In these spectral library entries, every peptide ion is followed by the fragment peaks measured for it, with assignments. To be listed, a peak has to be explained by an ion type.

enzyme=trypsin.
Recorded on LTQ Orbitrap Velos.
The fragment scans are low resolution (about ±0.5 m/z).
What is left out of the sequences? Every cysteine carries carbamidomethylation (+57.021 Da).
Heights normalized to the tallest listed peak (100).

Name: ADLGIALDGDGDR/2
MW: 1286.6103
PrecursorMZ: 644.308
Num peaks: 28
339.2 5 b(4)-H2O
347.2 5 y(3)
357.3 11 b(4)
442.3 14 a(5)
452.3 8 b(5)-H2O
470.3 43 b(5)
471.3 10 b(5) isotope
519.3 24 y(5)
520.3 6 y(5) isotope
523.3 9 b(6)-H2O
541.4 26 b(6)
542.4 9 b(6) isotope
551.5 22 y(11)^2
634.4 73 y(6)
654.4 15 b(7)
655.4 6 b(7) isotope
747.4 40 y(7)
748.3 14 y(7) isotope
769.4 16 b(8)
770.5 8 b(8) isotope
801.4 9 y(8)-NH3
802.4 5 y(8)-NH3 isotope
818.4 100 y(8)
819.4 38 y(8) isotope
931.5 10 y(9)
932.5 5 y(9) isotope
988.5 15 y(10)
989.5 6 y(10) isotope
Match confidence: 99%